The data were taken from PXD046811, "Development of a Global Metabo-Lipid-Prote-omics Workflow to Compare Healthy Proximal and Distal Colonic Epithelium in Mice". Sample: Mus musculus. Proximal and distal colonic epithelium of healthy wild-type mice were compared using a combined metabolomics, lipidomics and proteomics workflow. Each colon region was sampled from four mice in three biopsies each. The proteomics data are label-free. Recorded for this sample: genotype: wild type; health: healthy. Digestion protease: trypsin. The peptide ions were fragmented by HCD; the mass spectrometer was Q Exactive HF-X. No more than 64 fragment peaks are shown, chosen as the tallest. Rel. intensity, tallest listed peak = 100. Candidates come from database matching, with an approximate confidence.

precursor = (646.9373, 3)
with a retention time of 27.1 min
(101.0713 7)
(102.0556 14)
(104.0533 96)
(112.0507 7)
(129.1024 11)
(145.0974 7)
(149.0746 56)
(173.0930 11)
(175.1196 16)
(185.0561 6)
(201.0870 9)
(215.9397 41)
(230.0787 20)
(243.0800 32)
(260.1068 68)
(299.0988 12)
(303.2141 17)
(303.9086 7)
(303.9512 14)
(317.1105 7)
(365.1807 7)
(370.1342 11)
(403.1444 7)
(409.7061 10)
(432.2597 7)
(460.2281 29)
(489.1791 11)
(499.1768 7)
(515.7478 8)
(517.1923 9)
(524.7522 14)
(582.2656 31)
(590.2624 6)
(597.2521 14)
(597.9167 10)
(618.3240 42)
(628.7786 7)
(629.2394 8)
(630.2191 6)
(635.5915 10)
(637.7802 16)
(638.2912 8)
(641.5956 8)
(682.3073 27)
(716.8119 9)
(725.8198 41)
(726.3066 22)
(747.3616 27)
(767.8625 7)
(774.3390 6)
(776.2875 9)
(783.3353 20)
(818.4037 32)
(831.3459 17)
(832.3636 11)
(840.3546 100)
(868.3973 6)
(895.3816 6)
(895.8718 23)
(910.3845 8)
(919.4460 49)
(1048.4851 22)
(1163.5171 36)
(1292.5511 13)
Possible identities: {"MQNDSAEN(deam)ETAEGEEKR": "99%"}
Modified residues: deamidation on N8
Chemical formula: C74H119N23O36S
Precursor mass error: -0.4 ppm
Cleavages seen: 14 of 16
From protein: Caldesmon 1 (Cald1, E9QA15)
Residues: 137-153
Taxon: Mus musculus
Fragment matches: 840.3546 = y15 2+ | 104.0533 = immonium M | 260.1068 = b2 | 919.4460 = y8 | 618.3240 = y5 | 725.8198 = y13 2+ | 1163.5171 = y10 | 818.4037 = y7 | 243.0800 = b2-NH3 | 582.2656 = y10 2+ | 460.2281 = y8 2+ | 682.3073 = y12 2+ | 747.3616 = y6 | 895.8718 = y16-NH3 2+ | 1048.4851 = y9 | 230.0787 = internal-ND | 783.3353 = y14 2+ | 303.2141 = y2 | 831.3459 = y15-H2O 2+ | 637.7802 = y11-H2O 2+ | 175.1196 = y1 | 102.0556 = immonium E | 524.7522 = y9 2+ | 1292.5511 = y11 | 299.0988 = internal-NDS-H2O | 489.1791 = b4 | 173.0930 = internal-TA | 409.7061 = y7 2+ | 201.0870 = internal-AE | 776.2875 = b7 | 716.8119 = y13-H2O 2+ | 629.2394 = b6-H2O | 515.7478 = y9-H2O 2+ | 145.0974 = internal-TA-CO | 317.1105 = internal-NDS | 101.0713 = immonium Q | 403.1444 = internal-DSAE | 365.1807 = y6-H2O 2+ | 432.2597 = y3 | 630.2191 = b6-NH3 | 895.3816 = y16-H2O 2+ | 774.3390 = y14-H2O 2+